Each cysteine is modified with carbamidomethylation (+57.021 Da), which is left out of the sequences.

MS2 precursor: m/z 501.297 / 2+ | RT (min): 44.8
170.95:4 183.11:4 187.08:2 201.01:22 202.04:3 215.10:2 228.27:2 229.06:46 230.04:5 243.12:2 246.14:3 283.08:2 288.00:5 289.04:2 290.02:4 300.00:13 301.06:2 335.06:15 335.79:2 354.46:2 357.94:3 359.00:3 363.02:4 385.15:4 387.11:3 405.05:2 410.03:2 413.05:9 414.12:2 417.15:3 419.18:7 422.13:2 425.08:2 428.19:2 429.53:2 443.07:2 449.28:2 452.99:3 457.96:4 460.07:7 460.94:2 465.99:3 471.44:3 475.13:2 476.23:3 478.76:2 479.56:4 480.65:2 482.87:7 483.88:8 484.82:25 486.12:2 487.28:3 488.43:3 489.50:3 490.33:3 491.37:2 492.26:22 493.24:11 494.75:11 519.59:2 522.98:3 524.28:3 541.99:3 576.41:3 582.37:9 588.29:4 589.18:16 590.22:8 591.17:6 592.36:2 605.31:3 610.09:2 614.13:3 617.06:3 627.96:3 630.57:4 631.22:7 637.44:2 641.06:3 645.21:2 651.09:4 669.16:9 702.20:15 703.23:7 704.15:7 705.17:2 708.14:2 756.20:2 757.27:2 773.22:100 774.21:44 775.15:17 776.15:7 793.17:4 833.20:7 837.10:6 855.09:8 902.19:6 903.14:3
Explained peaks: 460.07 (y4), 589.18 (y5), 702.20 (y6), 773.22 (y7), 229.06 (b2), 300.00 (b3), 413.05 (b4), 541.99 (b5), 855.09 (b8), 201.01 (a2), 492.26 (precursor-18^2+), 414.12 (b4 13C), 460.94 (y4 13C), 590.22 (y5 13C), 703.23 (y6 13C), 774.21 (y7 13C)
ID: VEALETLVK (confident, 99%)
Modified residues: none
Chemical formula: C45H80N10O15
Monoisotopic mass: 1000.5805 Da
Matched intensity: 48%
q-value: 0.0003
Precursor neutral mass: 1000.579 Da
Residues whose order the peaks leave open: V1-E2, T6-V8

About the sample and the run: Proteolysis: trypsin. Fragmentation was carried out by CID. MS2 resolution: low (0.5 m/z tolerance).